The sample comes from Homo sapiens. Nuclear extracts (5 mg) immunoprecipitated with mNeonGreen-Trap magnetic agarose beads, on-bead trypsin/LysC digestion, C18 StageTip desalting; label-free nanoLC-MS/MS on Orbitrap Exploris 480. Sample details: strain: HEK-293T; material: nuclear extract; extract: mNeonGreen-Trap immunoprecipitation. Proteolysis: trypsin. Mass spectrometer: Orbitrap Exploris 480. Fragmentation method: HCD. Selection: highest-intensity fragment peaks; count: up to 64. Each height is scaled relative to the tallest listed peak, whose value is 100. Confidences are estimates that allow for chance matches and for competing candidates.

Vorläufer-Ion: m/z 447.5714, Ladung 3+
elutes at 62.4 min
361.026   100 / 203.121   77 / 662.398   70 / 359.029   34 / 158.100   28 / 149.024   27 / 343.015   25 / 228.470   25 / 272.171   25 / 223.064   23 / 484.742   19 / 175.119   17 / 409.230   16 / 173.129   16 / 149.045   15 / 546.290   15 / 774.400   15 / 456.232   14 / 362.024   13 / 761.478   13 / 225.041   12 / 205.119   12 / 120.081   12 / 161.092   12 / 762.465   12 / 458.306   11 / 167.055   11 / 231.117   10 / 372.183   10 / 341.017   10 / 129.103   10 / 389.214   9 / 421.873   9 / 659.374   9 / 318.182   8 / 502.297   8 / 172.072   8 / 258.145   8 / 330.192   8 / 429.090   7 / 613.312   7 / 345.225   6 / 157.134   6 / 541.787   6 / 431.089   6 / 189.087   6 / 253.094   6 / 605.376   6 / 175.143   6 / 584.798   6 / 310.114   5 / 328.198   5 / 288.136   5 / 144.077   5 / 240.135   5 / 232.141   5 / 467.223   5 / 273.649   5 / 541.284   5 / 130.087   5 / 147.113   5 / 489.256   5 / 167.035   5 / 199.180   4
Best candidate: KEYNFLDQRK
Match confidence: 85%
Formula: C60H93N17O18; Theoretical neutral mass: 1339.6884 Da; Precursor mass error: +2.9 ppm; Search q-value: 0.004; Source protein: Dynein axonemal heavy chain 5 (DNAH5, Q8TE73); Location: 521-530; Species: Homo sapiens; Observed mass: 1339.692 Da
Assigned peaks: 120.081 (immonium F), 130.087 (y1-NH3), 147.113 (y1), 240.135 (b2-H2O), 258.145 (b2), 273.649 (y4(2+)), 330.192 (y5(2+)), 546.290 (y4), 659.374 (y5)